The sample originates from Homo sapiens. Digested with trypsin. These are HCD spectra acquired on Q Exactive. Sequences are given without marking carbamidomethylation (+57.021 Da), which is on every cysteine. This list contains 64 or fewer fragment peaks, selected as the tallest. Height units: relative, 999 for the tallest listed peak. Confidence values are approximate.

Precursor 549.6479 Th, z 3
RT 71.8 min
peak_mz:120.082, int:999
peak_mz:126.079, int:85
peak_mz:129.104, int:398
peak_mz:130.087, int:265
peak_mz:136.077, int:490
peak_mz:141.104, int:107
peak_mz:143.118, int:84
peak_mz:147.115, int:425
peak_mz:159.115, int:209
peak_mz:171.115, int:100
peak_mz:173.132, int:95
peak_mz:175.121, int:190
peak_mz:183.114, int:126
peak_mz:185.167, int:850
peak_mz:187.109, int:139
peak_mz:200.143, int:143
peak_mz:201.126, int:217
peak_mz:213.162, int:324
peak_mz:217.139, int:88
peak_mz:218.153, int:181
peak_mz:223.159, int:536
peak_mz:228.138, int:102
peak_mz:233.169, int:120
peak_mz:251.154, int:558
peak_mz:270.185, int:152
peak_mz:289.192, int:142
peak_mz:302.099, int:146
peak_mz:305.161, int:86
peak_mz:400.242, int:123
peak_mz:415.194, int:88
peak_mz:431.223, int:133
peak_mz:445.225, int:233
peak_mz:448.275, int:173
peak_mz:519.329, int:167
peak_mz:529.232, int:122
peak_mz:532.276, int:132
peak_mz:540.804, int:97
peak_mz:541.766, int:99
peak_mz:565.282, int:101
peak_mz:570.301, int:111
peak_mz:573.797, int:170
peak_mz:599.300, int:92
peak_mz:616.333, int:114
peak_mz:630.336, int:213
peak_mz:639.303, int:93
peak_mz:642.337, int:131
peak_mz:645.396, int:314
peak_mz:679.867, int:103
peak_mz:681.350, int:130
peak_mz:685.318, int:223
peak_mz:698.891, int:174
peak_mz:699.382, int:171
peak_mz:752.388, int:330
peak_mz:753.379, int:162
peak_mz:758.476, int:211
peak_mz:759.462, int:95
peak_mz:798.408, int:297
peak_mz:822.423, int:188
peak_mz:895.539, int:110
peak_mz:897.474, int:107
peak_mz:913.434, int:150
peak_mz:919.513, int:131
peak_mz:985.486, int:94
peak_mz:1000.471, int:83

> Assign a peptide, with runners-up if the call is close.
HLLADMAHISGLVAAK (very high)

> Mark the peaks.
251.154 b2, 223.159 a2, 147.115 y1, 129.104 y1-H2O, 752.388 b7, 645.396 y7, 130.087 y1-NH3, 445.225 b8^2, 201.126 y2-NH3, 630.336 b12^2, 758.476 y8, 218.153 y2, 698.891 y14^2, 448.275 y9^2, 573.797 b11^2, 270.185 internal GLV, 200.143 y2-H2O, 289.192 y3, 642.337 y13^2, 681.350 b6, 895.539 y9, 679.867 b13^2, 540.804 y11-NH3^2, 126.079 b2^2

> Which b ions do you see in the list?
b2, b6, b7, b8, b11, b12 and b13.